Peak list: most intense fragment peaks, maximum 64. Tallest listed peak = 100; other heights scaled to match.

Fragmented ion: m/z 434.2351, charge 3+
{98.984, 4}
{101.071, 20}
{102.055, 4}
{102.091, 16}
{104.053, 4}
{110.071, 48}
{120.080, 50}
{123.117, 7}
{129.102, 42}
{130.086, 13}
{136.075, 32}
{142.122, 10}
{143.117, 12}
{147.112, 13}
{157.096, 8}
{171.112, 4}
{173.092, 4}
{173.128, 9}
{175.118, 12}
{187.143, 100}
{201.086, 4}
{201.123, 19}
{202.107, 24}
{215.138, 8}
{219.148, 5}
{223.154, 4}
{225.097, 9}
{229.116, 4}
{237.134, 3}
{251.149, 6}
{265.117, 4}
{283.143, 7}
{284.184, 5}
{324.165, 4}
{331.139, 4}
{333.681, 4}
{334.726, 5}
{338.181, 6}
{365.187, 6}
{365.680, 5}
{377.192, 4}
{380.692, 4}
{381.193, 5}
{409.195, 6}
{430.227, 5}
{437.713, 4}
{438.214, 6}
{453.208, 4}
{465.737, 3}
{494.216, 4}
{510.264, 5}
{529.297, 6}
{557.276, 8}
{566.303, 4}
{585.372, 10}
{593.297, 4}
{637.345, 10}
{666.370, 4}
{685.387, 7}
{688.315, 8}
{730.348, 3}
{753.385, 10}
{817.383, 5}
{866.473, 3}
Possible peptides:
- TIGVISHVEAM[+15.9949]K (99%)
PTMs: oxidation on M11 | Molecular formula: C56H97N15O18S | Monoisotopic mass: 1299.6857 Da | Mass error: -1.7 ppm | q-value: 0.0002 | Observed mass: 1299.683 Da | Order not shown by the fragments: T1-I2, G3-V4, V8-E9, A10-M11
Fragment matches: 102.055 immonium E | 104.053 immonium M | 110.071 immonium H | 129.102 y1-H2O | 130.086 y1-NH3 | 147.112 y1 | 187.143 a2 | 215.138 b2 | 324.165 int. SHV | 333.681 y6-CH4SO++ | 338.181 int. ISH | 365.187 y3 | 365.680 y6++ | 409.195 y7++ | 430.227 y4-CH4SO | 453.208 int. SHVE | 465.737 y8++ | 529.297 y5-CH4SO | 593.297 y5 | 730.348 y6 | 753.385 y7-CH4SO | 817.383 y7 | 866.473 y8-CH4SO

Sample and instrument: Protease used: trypsin. Tandem mass spectra were obtained by HCD.